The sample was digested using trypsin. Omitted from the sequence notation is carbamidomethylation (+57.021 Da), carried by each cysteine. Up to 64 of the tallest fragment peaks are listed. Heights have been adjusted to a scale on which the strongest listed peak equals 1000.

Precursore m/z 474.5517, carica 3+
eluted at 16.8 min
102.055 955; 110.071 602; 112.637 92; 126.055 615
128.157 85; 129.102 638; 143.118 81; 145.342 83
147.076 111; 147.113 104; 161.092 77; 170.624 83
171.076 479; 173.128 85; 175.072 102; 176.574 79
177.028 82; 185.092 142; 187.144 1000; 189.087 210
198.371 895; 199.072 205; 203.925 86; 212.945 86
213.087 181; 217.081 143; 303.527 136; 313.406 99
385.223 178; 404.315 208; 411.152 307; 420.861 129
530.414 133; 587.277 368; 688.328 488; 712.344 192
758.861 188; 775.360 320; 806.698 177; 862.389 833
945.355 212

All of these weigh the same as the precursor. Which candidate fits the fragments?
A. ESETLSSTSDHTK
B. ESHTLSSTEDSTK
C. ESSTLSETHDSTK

ESETLSSTSDHTK, choice A. For the b and y ions, the match counts are 7 for A, 2 for B and 4 for C.

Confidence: 0.99
Labelled peaks:
ion	m/z
a1	102.06
imm. H	110.07
y1-H2O	129.10
y1	147.11
a2	189.09
b2-H2O	199.07
b2	217.08
y3	385.22
y5	587.28
y6	688.33
y7	775.36
y8	862.39